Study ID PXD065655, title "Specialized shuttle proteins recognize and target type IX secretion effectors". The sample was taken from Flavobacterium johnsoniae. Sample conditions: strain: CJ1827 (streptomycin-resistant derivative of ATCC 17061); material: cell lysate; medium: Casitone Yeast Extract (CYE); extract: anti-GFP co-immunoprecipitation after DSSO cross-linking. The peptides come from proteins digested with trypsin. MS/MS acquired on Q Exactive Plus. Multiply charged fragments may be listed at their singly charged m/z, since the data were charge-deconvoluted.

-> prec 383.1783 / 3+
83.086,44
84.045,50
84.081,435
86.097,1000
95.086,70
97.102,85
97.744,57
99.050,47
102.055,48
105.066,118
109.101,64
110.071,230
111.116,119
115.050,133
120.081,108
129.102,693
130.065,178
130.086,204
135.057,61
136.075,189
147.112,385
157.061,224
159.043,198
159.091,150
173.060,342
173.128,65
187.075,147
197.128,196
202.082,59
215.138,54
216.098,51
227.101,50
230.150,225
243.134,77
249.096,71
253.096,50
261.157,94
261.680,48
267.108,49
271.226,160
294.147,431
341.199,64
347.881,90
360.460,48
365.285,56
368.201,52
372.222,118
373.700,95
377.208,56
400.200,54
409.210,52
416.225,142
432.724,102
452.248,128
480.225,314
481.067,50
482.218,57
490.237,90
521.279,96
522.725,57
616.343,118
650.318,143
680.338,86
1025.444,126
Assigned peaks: 147.112 is y1 +K, 294.147 is y2 +M[+15.9949], 480.225 is y3 +W, 680.338 is y5 +TV, 202.082 is b2 +SN, 129.102 is y1-H2O, 130.086 is y1-NH3, 230.150 is y2-CH4SO, 416.225 is y3-CH4SO, 616.343 is y5-CH4SO, 400.200 is y6-H2O(2+), 84.045 is immonium E-H2O, 84.081 is immonium K-NH3, 102.055 is immonium E, 110.071 is immonium H, 159.091 is immonium W
Likeliest peptide: SNEHTVWM[+15.9949]K (0.99)
PTMs: oxidation on M8
Chemical formula: C49H74N14O16S
Mass error: +0.2 ppm
Bond coverage: 5 of 8
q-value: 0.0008
From protein: DUF3347 domain-containing protein (SAMN05444388_103170, A0A1M5KQ10)
Protein positions: 84-92
Organism: Flavobacterium johnsoniae
Observed mass: 1146.513 Da
Order taken from the database: S1-N2, E3-H4, T5-V6